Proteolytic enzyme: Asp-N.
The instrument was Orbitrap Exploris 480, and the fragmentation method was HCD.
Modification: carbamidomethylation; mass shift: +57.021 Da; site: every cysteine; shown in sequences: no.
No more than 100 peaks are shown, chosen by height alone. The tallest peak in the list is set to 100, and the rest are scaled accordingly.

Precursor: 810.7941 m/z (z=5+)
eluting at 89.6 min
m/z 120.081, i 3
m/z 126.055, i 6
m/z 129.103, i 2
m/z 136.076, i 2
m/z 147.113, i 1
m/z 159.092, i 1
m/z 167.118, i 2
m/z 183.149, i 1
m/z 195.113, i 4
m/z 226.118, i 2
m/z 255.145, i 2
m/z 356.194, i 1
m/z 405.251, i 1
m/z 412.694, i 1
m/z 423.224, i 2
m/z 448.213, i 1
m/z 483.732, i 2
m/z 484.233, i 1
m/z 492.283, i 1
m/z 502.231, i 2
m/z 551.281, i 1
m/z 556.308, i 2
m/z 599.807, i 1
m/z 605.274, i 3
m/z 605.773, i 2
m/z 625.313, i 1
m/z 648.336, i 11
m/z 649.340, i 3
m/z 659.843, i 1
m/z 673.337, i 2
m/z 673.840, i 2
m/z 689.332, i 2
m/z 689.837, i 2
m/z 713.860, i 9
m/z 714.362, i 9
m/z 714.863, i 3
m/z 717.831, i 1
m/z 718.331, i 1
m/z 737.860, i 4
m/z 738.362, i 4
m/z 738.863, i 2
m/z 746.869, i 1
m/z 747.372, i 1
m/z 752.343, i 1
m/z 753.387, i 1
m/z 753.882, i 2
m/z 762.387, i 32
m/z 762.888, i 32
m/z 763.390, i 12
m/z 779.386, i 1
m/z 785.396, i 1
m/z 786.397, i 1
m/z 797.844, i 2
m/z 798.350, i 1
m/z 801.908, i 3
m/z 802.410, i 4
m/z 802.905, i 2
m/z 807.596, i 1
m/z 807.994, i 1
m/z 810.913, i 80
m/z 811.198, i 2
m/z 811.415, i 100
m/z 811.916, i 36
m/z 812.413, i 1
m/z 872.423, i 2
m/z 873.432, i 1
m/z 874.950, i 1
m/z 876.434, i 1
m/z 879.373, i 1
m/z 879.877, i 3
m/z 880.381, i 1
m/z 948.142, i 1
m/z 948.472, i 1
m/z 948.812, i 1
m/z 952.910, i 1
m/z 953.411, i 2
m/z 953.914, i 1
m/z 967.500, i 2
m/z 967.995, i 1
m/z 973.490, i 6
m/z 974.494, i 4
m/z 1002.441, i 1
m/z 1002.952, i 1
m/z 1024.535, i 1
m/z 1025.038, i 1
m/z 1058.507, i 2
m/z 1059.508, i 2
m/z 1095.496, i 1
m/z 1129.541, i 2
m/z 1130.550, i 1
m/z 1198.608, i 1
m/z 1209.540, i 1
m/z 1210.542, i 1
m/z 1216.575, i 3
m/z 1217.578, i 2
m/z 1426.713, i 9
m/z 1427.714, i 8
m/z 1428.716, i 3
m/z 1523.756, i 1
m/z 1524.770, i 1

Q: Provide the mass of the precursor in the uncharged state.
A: Evaluating 5 × (m/z − 1.00728) gives 4048.934 Da.

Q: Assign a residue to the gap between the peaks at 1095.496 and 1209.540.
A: The difference is 114.044, which corresponds to asparagine (N), residue mass 114.043.

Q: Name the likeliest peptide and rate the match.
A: DTWQRHAAENPQCYFVLSVKGKEFCQNSITVTHV
Chance of being right: 99%
Also possible: none close

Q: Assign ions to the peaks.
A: F immonium 120.081; Y immonium 136.076; W immonium 159.092; y2 255.145; y3 356.194; b6^2 412.694; b7^2 448.213; b8^2 483.732; b8^2 iso1 484.233; y5 556.308; b10^2 605.274; b10^2 iso1 605.773; b12^2 717.831; b12^2 iso1 718.331; b13^2 797.844; b13^2 iso1 798.350; b14^2 879.373; b14^2 iso1 879.877; b14^2 iso2 880.381; b15^2 952.910; b15^2 iso1 953.411; b15^2 iso2 953.914; y17^2 967.500; y17^2 iso1 967.995; b16^2 1002.441; b9 1095.496; b10 1209.540; b10 iso1 1210.542

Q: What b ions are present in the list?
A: b6, b7, b8, b9, b10, b12, b13, b14, b15 and b16.